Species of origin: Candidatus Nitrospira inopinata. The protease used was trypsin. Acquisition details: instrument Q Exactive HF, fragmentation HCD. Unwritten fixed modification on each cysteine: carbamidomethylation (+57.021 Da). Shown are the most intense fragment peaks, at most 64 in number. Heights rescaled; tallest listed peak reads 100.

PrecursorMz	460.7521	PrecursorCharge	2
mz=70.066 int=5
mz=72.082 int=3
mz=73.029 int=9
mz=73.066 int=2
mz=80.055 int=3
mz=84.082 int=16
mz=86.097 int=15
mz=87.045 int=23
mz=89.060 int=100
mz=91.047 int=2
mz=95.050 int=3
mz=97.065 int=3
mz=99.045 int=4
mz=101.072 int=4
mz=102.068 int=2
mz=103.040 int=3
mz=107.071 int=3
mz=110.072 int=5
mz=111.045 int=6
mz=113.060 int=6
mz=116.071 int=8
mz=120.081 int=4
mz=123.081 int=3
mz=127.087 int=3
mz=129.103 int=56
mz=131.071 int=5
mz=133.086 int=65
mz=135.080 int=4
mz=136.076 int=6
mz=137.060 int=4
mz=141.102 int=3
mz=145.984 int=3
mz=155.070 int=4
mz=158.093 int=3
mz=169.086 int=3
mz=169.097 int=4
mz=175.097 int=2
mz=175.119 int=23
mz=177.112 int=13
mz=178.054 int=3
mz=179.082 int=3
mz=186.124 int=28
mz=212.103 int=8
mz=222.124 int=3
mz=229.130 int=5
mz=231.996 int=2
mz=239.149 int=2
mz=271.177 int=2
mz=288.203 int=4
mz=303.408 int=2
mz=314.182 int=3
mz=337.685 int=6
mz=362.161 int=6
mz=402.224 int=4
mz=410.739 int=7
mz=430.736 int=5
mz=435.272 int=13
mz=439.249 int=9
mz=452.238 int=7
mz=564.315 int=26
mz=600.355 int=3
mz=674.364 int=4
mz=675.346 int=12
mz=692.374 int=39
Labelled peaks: 175.12 is y1 +R, 288.20 is y2 +I, 435.27 is y3 +F, 564.32 is y4 +E, 692.37 is y5 +Q, 410.74 is y6 2+ +K, 229.13 is b2 +[Carbamyl]-GK, 158.09 is y1-NH3, 271.18 is y2-NH3, 674.36 is y5-H2O, 675.35 is y5-NH3, 337.69 is y5-H2O 2+, 402.22 is y6-NH3 2+, 212.10 is b2-NH3, 452.24 is precursor-NH3 2+, 84.08 is immonium K-NH3, 86.10 is immonium L/I, 101.07 is immonium Q, 120.08 is immonium F
Possible identities:
  [Carbamyl]-GKQEFIR (0.60)
  GK[Carbamyl]QEFIR (0.30)
Protein: Chlorite dismutase (cld, A0A0S4KKY5)